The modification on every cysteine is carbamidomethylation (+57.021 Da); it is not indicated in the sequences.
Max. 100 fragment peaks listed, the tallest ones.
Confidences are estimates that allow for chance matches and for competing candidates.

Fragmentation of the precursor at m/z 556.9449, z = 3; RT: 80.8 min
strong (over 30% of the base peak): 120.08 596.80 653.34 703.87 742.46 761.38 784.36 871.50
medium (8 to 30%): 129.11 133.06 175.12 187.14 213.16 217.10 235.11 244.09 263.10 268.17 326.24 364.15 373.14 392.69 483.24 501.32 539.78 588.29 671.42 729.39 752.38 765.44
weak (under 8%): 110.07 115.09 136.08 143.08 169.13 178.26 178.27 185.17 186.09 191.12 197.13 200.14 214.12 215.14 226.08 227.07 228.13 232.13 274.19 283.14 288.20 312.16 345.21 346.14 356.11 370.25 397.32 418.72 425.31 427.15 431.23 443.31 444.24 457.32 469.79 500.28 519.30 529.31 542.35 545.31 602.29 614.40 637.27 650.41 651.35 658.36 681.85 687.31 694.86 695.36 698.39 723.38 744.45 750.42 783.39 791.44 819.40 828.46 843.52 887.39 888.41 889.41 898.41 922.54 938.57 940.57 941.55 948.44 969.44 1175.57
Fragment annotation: 703.87 y12^2, 596.80 y10^2, 761.38 y13^2, 120.08 imm(F), 653.34 y11^2, 263.10 b2, 235.11 a2, 752.38 y13-18^2, 175.12 y1, 539.78 y9^2, 483.24 y8^2, 364.15 b3, 187.14 int(TI-28), 588.29 y10-17^2, 418.72 y7^2, 346.14 b3-18, 695.36 y12-18^2 iso1, 694.86 y12-18^2, 948.44 y8-17, 819.40 y7-17, 228.13 int(IN), 215.14 int(TI), 197.13 int(TI-18), 519.30 y4, 200.14 int(IN-28), 1175.57 y10-17
Peptide call: FDTINLESTETSRR
Estimated confidence: high
Modifications: none
Molecular formula: C69H113N21O27
Calculated monoisotopic mass: 1667.8115 Da
Precursor error: +0.8 ppm
Bond coverage: 9 of 13
Organism: Rhizobium etli
Observed mass: 1667.813 Da

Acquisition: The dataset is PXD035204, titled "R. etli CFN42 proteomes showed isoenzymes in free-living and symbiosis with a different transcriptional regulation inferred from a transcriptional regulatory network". Organism(s): Rhizobium etli CFN 42. Sample details: strain: CFN42; material: free-living cells; setting: free-living culture; time: 6 h growth; medium: minimal medium with ammonium chloride and succinate. Proteins were proteolysed with trypsin. Instrument: LTQ, HCD.